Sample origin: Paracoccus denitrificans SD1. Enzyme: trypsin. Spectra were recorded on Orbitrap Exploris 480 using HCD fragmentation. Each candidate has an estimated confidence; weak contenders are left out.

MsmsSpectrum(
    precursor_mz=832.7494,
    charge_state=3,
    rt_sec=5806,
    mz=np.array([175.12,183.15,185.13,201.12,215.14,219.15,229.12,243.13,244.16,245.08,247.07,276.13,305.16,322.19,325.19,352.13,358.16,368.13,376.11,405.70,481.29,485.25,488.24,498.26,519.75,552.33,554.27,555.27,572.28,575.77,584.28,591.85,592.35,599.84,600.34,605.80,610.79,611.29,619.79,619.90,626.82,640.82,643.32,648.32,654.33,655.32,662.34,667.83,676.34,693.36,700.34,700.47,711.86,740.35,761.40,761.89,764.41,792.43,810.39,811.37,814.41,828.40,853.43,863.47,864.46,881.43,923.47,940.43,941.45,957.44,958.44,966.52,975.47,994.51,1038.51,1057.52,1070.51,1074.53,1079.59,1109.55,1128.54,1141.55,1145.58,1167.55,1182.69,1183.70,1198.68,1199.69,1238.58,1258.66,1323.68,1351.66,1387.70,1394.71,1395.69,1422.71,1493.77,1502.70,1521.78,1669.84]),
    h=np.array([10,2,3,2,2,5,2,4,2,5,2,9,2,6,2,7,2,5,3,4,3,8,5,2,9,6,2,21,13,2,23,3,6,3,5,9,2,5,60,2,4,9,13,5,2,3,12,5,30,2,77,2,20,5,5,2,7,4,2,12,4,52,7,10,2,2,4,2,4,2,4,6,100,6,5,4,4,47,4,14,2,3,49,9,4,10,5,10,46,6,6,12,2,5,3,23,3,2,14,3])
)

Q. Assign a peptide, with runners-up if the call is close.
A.
- APLNRPDVMDEIAVFQGASYFR (confident)

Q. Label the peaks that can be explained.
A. 175.12: y1, 185.13: internal IA, 215.14: internal EI-CO, 243.13: internal EI, 245.08: internal DE, 247.07: internal MD, 276.13: internal FQ, 305.16: y2-NH3, 322.19: y2, 325.19: internal PLN, 358.16: internal DEI, 405.70: y7-H2O++, 481.29: internal PLNR, 485.25: y3, 488.24: y8++, 552.33: b5, 554.27: y4-H2O, 555.27: b10++, 572.28: y4, 610.79: b11-H2O++, 611.29: b11-NH3++, 619.79: b11++, 643.32: y5, 667.83: b12-NH3++, 676.34: b12++, 700.34: y6, 711.86: b13++, 764.41: b7, 810.39: y7-H2O, 811.37: y7-NH3, 828.40: y7, 863.47: b8, 958.44: y8-NH3, 966.52: a9, 975.47: y8, 994.51: b9, 1057.52: y9-NH3, 1074.53: y9, 1109.55: b10, 1128.54: y10-NH3, 1145.58: y10, 1238.58: b11, 1258.66: y11, 1323.68: a12, 1351.66: b12, 1387.70: y12, 1394.71: a13, 1422.71: b13, 1493.77: a14, 1521.78: b14

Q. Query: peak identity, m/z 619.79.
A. That's b11++ at m/z 619.79, in other words the first 11 residues (APLNRPDVMDE), charge 2+.